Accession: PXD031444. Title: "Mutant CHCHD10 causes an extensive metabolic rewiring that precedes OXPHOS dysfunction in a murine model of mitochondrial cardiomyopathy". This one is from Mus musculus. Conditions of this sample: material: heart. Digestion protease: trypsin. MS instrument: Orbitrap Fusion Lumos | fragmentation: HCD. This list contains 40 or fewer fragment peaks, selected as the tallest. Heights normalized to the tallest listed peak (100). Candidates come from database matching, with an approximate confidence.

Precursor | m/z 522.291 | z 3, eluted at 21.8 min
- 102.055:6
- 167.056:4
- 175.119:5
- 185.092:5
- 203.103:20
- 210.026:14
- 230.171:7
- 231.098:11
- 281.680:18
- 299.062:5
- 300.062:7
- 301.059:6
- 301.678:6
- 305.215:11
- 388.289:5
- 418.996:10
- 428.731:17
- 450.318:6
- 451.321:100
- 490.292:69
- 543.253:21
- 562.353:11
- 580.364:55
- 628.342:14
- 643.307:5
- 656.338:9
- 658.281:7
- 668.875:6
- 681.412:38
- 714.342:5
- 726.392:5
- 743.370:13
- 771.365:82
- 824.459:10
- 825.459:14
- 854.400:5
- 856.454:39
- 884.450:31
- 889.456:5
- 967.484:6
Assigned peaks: 451.321 = y1; 580.364 = y2; 681.412 = y3; 668.875 = y9 2+; 726.392 = y10 2+; 643.307 = b5; 714.342 = b6; 771.365 = b7; 884.450 = b8; 562.353 = y2-H2O; 281.680 = y2-H2O 2+; 967.484 = b9-H2O; 743.370 = a7; 856.454 = a8; 203.103 = internal TE-CO; 231.098 = internal TE; 102.055 = imm(E); 305.215 = cleaved tag
Interpretation: LDEREAGITEK[+304.2071]
Estimated probability: 99%
PTMs: a TMTpro tag on K11; Theoretical neutral mass: 1563.8429 Da; Explained intensity: 65%; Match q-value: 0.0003; From protein: Triosephosphate isomerase (Tpi1, P17751); Residues: 132-142; Taxon: Mus musculus; Observed mass: 1563.851 Da